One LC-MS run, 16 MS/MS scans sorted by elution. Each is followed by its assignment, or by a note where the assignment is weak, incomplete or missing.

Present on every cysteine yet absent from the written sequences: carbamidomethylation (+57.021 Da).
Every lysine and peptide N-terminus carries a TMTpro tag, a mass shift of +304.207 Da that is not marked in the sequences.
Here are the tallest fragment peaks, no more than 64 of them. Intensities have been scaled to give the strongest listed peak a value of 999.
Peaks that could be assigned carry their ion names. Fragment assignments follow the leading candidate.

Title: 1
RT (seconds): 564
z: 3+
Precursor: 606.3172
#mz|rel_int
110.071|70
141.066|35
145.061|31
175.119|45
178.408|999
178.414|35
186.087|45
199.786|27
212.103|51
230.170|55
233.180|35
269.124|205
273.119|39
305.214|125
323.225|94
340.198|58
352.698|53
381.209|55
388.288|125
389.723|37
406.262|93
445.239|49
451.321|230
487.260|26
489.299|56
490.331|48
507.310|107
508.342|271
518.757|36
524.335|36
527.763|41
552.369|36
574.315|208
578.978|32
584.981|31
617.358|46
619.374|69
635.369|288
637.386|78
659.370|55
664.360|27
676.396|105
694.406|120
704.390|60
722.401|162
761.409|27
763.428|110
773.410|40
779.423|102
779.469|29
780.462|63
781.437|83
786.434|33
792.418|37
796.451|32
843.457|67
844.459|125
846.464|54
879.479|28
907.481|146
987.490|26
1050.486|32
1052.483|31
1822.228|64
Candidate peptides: not identified

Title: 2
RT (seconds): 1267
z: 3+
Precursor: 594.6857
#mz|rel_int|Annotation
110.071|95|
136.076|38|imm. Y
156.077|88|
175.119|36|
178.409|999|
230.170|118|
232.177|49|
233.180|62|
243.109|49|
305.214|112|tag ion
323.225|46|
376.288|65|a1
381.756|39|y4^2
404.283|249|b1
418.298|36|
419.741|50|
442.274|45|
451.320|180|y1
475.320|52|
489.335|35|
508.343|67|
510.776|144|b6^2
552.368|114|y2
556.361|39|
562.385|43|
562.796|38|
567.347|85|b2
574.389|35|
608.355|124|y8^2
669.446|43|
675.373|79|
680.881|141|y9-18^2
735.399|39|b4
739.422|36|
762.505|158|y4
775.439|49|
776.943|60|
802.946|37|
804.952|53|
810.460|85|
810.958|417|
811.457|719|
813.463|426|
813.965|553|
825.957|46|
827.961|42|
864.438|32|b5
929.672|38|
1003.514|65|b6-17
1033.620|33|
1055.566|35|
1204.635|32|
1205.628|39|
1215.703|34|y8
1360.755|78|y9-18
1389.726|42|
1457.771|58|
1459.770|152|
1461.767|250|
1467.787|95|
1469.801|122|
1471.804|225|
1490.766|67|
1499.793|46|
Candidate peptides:
- VYE[Dehydrated]GERPLTK (prob. 80%)
- VYEGE[Dehydrated]RPLTK (prob. 10%)
Same sequence; the site is what is uncertain.

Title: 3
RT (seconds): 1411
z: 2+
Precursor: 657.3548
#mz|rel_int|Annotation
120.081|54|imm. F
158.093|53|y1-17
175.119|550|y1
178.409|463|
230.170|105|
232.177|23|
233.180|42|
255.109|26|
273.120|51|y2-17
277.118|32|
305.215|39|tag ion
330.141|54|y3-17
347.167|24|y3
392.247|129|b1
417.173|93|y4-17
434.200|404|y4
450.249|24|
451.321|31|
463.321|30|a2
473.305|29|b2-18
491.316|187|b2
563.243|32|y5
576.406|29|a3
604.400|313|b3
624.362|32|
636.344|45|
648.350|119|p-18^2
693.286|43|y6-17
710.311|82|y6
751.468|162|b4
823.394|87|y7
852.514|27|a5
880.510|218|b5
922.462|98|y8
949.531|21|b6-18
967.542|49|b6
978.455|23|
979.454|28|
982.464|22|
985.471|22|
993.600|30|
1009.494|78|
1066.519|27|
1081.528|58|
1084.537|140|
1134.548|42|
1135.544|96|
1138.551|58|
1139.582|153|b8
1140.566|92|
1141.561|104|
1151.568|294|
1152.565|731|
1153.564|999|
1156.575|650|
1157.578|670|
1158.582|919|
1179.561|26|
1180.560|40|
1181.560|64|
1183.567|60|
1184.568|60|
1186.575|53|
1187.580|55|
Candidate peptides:
- SVIFESGDR (prob. 99%)
Modifications: only the fixed ones
Bond coverage: 7 of 8
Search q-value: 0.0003

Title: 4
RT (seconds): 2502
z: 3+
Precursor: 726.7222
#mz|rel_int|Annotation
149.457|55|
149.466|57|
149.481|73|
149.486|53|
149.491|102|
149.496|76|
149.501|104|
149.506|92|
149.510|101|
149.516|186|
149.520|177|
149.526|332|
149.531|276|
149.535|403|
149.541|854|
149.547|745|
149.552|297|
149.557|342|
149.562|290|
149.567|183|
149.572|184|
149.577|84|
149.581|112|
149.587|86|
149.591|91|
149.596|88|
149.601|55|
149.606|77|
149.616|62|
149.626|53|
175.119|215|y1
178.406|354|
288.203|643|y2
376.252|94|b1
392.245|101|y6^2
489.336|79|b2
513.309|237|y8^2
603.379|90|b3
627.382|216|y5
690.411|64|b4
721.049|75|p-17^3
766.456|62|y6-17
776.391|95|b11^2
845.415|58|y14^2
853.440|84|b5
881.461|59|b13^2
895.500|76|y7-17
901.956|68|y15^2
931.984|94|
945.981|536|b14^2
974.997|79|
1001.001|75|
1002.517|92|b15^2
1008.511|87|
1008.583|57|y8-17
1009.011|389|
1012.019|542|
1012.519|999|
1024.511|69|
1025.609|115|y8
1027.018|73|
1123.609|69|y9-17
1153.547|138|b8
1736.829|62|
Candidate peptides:
- ALNSM[Dioxidation]GQDLERPLELR (prob. 90%)
Modifications: dioxidation on M5
Bond coverage: 11 of 15
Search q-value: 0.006

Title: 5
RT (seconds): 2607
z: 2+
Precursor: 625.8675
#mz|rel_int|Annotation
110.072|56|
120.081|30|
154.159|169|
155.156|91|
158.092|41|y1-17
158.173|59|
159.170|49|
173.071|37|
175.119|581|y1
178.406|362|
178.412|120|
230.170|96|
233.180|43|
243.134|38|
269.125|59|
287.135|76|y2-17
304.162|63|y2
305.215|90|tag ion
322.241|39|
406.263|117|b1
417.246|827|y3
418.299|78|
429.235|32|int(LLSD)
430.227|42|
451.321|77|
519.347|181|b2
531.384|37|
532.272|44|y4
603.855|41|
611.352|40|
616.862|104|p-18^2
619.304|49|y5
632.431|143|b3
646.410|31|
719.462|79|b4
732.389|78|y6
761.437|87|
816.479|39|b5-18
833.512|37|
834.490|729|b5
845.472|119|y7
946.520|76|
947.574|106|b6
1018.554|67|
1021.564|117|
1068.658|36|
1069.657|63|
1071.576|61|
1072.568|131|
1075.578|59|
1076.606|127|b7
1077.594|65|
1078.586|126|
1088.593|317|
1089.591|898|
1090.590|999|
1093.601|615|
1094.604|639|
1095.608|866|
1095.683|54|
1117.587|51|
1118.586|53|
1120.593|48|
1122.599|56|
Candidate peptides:
- TLLSDIER (prob. 99%)
Modifications: only the fixed ones
Bond coverage: 7 of 7
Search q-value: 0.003

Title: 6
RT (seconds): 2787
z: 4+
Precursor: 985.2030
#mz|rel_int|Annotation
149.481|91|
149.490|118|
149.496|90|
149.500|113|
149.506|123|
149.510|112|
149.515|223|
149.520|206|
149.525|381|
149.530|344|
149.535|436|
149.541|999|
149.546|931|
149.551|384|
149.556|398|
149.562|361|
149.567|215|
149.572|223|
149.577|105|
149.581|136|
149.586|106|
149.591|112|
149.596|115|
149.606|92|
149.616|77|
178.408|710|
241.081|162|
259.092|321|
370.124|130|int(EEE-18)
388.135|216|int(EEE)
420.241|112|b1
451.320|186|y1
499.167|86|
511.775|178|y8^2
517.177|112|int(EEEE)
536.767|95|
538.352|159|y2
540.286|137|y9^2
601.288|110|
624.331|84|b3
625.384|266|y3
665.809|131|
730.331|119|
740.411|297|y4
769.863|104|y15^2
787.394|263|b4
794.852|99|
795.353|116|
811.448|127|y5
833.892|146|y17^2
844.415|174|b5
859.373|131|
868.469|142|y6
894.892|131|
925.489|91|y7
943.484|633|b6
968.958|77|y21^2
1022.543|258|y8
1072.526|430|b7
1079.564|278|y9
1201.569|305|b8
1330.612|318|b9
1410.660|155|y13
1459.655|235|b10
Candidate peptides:
- DFGYGVEEEEEEAAAAGGGVGAGAGGGCGPGGADSSK (prob. 99%)
Modifications: only the fixed ones
Bond coverage: 22 of 36
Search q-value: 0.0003

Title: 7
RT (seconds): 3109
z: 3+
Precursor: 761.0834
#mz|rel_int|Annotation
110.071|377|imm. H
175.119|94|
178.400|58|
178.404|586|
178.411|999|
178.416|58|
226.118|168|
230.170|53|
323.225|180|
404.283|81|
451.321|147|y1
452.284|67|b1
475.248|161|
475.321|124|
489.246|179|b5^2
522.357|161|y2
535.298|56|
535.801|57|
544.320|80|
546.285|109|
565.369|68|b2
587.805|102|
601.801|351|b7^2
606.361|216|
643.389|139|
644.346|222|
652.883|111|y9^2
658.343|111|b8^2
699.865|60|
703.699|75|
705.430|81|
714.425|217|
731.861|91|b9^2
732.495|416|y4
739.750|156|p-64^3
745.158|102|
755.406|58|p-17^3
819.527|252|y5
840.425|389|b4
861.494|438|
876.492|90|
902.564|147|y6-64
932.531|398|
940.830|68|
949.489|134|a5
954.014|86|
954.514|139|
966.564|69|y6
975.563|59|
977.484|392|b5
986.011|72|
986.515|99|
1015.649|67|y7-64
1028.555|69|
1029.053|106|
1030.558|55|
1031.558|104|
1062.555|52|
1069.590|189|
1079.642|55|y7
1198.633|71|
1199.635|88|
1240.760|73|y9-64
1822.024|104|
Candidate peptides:
- FICDHPQIM[Oxidation]SPLAK (prob. 99%)
Modifications: oxidation on M9
Bond coverage: 10 of 13
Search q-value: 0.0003

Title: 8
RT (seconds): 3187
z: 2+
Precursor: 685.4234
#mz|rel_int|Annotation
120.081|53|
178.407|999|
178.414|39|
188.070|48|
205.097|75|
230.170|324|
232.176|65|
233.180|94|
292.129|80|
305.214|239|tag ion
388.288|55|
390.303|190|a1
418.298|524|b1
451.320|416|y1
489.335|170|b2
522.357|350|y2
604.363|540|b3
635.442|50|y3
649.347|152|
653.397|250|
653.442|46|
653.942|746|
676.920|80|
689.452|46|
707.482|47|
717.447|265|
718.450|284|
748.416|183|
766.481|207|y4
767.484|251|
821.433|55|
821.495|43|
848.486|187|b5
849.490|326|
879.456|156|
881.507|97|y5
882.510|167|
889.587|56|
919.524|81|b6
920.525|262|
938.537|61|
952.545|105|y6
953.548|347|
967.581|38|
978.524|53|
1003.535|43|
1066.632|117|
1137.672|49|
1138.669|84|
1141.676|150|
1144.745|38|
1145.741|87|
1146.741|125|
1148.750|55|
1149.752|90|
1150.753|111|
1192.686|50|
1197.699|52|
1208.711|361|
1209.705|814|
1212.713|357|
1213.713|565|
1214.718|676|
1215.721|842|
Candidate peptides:
- LADMIAK (prob. 99%)
Modifications: only the fixed ones
Bond coverage: 6 of 6
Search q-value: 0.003

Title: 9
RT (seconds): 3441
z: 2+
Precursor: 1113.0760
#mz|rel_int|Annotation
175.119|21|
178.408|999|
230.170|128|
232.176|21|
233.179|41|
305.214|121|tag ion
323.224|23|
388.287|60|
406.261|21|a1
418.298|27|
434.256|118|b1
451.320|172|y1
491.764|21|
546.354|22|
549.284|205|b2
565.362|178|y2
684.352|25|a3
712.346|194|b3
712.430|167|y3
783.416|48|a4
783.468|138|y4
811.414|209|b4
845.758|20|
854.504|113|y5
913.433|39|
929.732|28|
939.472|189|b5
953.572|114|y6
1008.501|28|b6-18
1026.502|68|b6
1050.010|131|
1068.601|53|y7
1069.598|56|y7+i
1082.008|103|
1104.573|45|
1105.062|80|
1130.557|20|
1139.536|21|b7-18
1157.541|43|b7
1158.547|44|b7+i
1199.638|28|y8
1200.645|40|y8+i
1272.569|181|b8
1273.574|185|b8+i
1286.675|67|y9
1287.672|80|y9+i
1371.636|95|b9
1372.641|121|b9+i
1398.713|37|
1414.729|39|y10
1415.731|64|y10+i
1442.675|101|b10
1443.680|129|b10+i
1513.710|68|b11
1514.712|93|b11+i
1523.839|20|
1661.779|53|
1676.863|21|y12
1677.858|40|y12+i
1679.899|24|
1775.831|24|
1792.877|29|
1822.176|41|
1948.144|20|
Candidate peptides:
- EDYVQSMDVAAFNK (prob. 99%)
Modifications: only the fixed ones
Bond coverage: 13 of 13
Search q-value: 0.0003

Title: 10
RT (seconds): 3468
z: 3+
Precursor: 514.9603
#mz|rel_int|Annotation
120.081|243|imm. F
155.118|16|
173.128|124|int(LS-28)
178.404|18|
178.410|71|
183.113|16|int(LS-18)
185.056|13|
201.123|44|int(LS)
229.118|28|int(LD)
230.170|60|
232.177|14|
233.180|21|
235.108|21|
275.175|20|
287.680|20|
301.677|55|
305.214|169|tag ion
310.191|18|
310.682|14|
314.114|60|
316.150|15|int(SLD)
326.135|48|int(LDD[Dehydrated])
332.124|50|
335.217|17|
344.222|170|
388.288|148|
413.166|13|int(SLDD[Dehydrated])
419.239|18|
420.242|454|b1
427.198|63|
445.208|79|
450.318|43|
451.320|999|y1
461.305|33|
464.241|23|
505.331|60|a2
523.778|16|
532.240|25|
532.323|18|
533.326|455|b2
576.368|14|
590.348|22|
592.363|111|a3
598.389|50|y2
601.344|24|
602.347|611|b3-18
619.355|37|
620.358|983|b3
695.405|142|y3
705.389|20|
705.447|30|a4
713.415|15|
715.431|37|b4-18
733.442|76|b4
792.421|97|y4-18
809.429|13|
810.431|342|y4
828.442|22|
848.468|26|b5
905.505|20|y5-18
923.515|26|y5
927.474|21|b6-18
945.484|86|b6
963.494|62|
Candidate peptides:
- DLSLDD[Dehydrated]FK (prob. 85%)
- DLSLD[Dehydrated]DFK (prob. 5%)
Same sequence; the site is what is uncertain.
Modifications: dehydration on D6
Bond coverage: 7 of 7
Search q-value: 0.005

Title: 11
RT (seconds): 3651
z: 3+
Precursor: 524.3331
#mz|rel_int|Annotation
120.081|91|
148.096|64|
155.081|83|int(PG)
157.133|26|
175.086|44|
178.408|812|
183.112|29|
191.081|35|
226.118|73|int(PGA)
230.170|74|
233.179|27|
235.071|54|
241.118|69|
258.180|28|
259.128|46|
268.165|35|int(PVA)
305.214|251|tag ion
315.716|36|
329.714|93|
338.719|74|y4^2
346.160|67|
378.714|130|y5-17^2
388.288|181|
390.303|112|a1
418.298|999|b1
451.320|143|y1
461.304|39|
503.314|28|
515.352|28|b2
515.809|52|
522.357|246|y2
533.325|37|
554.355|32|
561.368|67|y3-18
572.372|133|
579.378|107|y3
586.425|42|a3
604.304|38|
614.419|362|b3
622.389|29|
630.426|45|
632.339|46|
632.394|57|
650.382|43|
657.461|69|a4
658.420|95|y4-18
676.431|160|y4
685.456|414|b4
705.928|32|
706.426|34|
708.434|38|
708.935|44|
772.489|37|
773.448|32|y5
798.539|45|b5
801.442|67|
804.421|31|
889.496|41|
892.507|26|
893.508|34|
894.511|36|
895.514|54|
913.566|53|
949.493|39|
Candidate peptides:
- LPVALD[Dehydrated]PGAK (prob. 90%)
Modifications: dehydration on D6
Bond coverage: 9 of 9
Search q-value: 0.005

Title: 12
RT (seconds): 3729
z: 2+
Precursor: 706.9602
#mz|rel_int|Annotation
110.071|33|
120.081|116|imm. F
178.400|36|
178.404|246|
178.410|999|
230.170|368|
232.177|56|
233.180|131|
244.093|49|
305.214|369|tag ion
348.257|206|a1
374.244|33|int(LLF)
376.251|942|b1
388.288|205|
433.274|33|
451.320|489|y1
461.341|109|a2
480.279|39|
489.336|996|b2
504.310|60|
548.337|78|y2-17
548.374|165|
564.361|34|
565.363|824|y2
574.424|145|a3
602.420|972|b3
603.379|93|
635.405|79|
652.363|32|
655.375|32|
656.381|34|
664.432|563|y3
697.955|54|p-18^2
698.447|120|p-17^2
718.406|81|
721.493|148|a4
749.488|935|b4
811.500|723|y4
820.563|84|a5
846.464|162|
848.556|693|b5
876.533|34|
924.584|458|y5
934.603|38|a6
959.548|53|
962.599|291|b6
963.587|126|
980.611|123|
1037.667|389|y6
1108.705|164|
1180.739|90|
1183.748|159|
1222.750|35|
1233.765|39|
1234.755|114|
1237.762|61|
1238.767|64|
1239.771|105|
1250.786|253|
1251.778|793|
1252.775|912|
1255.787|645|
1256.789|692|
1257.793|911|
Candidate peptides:
- ALLFVNK (prob. 99%)
Modifications: only the fixed ones
Bond coverage: 6 of 6
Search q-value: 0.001

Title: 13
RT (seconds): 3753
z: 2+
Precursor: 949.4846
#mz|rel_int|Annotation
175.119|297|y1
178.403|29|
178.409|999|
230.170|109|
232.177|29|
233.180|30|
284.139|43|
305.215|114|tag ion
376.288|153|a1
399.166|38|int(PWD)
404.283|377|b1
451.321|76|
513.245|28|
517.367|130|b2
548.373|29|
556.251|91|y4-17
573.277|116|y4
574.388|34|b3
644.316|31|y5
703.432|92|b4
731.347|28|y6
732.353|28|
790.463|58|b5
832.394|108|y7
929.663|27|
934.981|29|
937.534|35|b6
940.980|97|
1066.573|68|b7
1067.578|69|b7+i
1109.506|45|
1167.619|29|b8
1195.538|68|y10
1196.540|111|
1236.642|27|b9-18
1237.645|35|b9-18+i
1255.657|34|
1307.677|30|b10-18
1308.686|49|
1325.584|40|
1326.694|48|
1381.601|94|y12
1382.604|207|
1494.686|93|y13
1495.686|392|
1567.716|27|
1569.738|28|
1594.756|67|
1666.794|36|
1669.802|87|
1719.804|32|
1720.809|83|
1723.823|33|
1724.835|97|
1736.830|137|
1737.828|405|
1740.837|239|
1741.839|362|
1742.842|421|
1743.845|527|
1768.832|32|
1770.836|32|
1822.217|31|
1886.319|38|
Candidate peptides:
- VLGESFETSAPWDR (prob. 99%)
Modifications: only the fixed ones
Bond coverage: 11 of 13
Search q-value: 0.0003

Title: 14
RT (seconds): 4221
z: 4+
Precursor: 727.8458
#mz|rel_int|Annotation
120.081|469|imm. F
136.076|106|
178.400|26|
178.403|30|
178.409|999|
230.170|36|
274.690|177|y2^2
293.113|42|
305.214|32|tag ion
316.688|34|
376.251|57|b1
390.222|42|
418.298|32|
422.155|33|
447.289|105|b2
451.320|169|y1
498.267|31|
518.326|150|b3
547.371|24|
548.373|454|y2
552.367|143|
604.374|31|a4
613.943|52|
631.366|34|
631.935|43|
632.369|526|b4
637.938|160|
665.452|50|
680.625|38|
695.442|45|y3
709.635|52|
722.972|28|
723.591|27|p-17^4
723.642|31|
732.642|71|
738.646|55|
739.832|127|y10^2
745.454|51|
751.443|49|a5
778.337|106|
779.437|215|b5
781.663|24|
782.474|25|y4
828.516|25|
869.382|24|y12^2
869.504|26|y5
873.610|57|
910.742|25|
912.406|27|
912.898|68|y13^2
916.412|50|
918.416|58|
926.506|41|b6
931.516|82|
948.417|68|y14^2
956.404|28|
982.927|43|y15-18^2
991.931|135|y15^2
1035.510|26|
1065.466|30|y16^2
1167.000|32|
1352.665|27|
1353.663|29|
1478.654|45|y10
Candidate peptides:
- AAANFFSASCVPCADQSSFPK, carrying a calcium ion in place of two protons (+37.947 Da) at an undetermined site (prob. 90%)

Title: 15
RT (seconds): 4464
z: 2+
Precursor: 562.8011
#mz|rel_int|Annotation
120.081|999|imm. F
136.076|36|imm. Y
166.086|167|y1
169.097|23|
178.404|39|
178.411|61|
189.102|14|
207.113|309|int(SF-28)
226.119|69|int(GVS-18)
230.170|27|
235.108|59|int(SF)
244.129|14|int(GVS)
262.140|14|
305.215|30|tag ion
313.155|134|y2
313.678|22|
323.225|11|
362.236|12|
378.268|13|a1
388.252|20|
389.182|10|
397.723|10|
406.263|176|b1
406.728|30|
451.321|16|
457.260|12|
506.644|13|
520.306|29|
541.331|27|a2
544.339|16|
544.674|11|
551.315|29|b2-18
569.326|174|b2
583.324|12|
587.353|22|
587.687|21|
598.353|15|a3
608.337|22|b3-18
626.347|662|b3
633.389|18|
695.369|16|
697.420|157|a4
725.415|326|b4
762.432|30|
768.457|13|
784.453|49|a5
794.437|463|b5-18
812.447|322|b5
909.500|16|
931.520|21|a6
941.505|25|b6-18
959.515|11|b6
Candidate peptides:
- TYGVSFF (prob. 99%)
Modifications: only the fixed ones
Bond coverage: 6 of 6
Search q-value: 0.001

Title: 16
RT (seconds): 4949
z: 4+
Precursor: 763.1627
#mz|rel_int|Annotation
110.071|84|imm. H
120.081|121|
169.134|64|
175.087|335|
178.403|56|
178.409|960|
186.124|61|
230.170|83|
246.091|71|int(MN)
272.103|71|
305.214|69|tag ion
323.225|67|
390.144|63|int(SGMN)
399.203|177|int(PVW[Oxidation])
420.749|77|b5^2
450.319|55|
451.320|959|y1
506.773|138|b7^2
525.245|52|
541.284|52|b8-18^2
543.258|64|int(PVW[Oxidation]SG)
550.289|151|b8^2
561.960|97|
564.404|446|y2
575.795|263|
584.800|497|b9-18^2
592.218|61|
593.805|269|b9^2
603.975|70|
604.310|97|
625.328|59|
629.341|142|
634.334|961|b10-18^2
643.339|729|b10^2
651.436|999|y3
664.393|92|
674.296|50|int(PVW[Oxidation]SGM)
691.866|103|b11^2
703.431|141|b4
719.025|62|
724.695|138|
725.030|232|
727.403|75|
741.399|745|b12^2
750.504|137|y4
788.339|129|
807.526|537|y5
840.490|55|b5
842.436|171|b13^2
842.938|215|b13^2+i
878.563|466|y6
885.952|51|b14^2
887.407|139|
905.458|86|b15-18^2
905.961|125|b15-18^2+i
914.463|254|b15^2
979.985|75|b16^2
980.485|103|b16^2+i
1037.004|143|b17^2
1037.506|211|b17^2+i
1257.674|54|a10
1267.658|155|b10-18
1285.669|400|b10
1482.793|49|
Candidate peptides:
- VLGEHGDSSVPVW[Oxidation]SGMNVAGVSLK (prob. 98%)
Modifications: oxidation on W13
Bond coverage: 19 of 23

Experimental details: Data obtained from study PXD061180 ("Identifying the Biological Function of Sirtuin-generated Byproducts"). The sample under study is from Homo sapiens. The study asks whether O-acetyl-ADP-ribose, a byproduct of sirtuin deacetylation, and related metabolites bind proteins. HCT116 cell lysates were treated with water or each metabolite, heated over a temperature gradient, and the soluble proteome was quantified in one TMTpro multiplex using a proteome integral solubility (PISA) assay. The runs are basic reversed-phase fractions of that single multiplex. Experimental condition: strain: HCT116; material: cell lysate; extract: soluble fraction after 48-58 °C heat gradient; multiplexed treatments: water control, O-acetyl-ADP-ribose, ADP-ribose, nicotinamide, NAD, AMP (1 mM each). The protein sample was treated with trypsin for digestion. Which instrument and fragmentation? Orbitrap Fusion Lumos and HCD.